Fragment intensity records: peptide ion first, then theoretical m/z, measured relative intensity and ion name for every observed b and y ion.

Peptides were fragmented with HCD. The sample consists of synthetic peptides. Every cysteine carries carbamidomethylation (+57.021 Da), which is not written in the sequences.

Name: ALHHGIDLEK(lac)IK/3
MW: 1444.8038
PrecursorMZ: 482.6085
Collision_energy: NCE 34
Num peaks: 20
147.113 711 y1
185.128 561 b2
258.638 120 b5++
260.197 585 y2
322.187 361 b3
372.693 715 b7++
459.246 249 b4
460.313 926 y3
516.268 736 b5
562.819 477 y9++
589.356 999 y4
629.352 116 b6
631.349 121 y10++
702.440 669 y5
744.379 558 b7
817.467 866 y6
930.551 111 y7
986.505 82 b9
987.572 410 y8
1124.631 160 y9

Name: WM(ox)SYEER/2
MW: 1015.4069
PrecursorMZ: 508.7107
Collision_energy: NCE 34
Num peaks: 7
175.119 451 y1
304.162 339 y2
334.122 58 b2
433.204 172 y3
596.267 198 y4
683.299 999 y5
830.335 376 y6

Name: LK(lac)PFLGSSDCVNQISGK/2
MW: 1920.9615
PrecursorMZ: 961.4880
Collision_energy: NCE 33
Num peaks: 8
147.113 435 y1
204.134 265 y2
291.166 668 y3
314.207 999 b2
404.250 286 y4
646.352 537 y6
745.420 162 y7
1251.563 365 y12

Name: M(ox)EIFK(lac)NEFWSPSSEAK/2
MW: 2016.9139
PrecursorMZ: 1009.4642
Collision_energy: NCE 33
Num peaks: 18
147.113 107 y1
218.150 128 y2
277.085 630 b2
347.193 55 y3
390.169 855 b3
434.225 135 y4
521.257 50 y5
537.238 64 b4
618.309 999 y6
705.341 660 y7
851.397 43 b6
891.421 327 y8
980.439 32 b7
1038.489 218 y9
1167.532 170 y10
1281.575 311 y11
1481.691 147 y12
1628.759 148 y13

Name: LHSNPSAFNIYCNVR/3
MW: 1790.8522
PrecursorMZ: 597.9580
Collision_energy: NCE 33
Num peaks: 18
175.119 212 y1
251.150 194 b2
274.187 46 y2
318.659 22 b6++
338.182 39 b3
356.166 46 y5++
388.230 95 y3
427.711 36 b8++
452.225 123 b4
548.261 464 y4
636.310 55 b6
707.347 290 b7
711.324 999 y5
824.408 243 y6
854.416 142 b8
938.451 266 y7
968.458 195 b9
1085.520 68 y8

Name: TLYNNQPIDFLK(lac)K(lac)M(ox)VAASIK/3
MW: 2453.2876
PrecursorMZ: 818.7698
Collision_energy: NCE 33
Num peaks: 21
147.113 674 y1
215.139 468 b2
260.197 186 y2
347.229 639 y3
378.202 110 b3
418.266 590 y4
468.265 198 y8++
489.303 625 y5
568.323 282 y9++
588.372 447 y6
606.288 189 b5
734.347 444 b6
735.407 667 y7
860.981 109 y14++
935.523 999 y8
944.484 72 b8
1059.510 214 b9
1135.639 729 y9
1206.579 166 b10
1248.723 212 y10
1510.819 152 y12

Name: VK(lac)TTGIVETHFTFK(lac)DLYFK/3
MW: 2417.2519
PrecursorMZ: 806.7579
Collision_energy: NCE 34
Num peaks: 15
147.113 776 y1
201.123 314 b3++
294.181 999 y2
300.192 583 b2
457.245 227 y3
570.329 181 y4
873.940 158 y13++
1009.517 207 y16++
1032.540 339 y7
1060.041 182 y17++
1133.588 417 y8
1138.610 329 b10
1280.656 259 y9
1417.715 157 y10
1518.763 136 y11

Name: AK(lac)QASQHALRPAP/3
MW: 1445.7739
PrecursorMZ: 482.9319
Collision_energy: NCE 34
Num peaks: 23
116.071 192 y1
187.108 31 y2
272.160 541 b2
284.160 205 y3
381.224 431 y7++
400.219 134 b3
412.206 30 b7++
440.262 258 y4
445.254 23 y8++
471.256 51 b4
488.770 184 y9++
524.288 367 y10++
553.346 543 y5
558.288 14 b5
588.318 236 y11++
624.383 999 y6
630.844 42 b11++
688.376 142 y12++
761.442 720 y7
823.406 9 b7
889.500 120 y8
976.532 333 y9
1047.569 131 y10

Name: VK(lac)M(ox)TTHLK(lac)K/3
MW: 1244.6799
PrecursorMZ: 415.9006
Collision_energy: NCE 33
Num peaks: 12
147.113 462 y1
299.190 219 y4++
300.192 260 b2
347.229 999 y2
349.713 219 y5++
400.237 225 y6++
460.313 642 y3
473.755 110 y7++
573.813 198 y8++
597.372 490 y4
698.420 353 y5
799.467 444 y6

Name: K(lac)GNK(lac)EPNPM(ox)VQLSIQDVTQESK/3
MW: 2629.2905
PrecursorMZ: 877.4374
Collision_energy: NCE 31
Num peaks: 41
147.113 327 y1
182.097 18 y3++
234.145 184 y2
258.145 84 b2
346.185 127 y6++
363.187 105 y3
372.188 206 b3
456.725 66 b7++
491.246 314 y4
505.251 292 b8++
524.269 71 y9++
567.786 20 y10++
572.304 287 b4
578.769 183 b9++
592.294 475 y5
628.303 98 b10++
691.362 178 y6
692.332 41 b11++
701.346 803 b5
748.874 129 b12++
806.389 408 y7
811.409 36 y14++
859.935 140 y15++
912.442 999 b7
934.448 291 y8
965.483 24 y17++
970.475 30 b16++
1009.495 31 b8
1047.532 400 y9
1070.533 32 b18++
1134.562 691 b19++
1134.564 691 y10
1156.530 107 b9
1242.600 54 b21++
1247.648 313 y11
1255.599 55 b10
1375.706 156 y12
1383.657 12 b11
1474.775 97 y13
1583.773 5 b13
1824.916 16 b15

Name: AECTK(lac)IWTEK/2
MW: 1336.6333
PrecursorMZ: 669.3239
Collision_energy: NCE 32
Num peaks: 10
147.113 999 y1
201.087 590 b2
276.155 949 y2
377.203 633 y3
438.745 20 y6++
563.282 742 y4
633.805 77 y9++
676.366 538 y5
876.483 344 y6
977.530 334 y7

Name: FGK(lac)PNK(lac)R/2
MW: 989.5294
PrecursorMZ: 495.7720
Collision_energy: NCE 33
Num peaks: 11
175.119 43 y1
205.097 30 b2
293.669 52 y4++
375.235 14 y2
393.727 64 y5++
405.213 212 b3
422.238 2 y6++
489.278 36 y3
586.331 999 y4
786.447 67 y5
843.468 164 y6

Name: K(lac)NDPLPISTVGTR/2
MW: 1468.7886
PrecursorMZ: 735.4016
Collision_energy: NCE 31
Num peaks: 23
175.119 246 y1
276.167 22 y2
315.166 345 b2
333.188 106 y3
415.740 69 y8++
430.193 602 b3
432.257 24 y4
472.282 19 y9++
520.809 16 y10++
533.304 42 y5
620.336 232 y6
640.330 183 b5
648.346 6 b12++
733.420 52 y7
830.473 999 y8
850.467 17 b7
937.499 2 b8
943.557 29 y9
1038.547 10 b9
1040.610 792 y10
1137.615 9 b10
1155.637 214 y11
1269.680 65 y12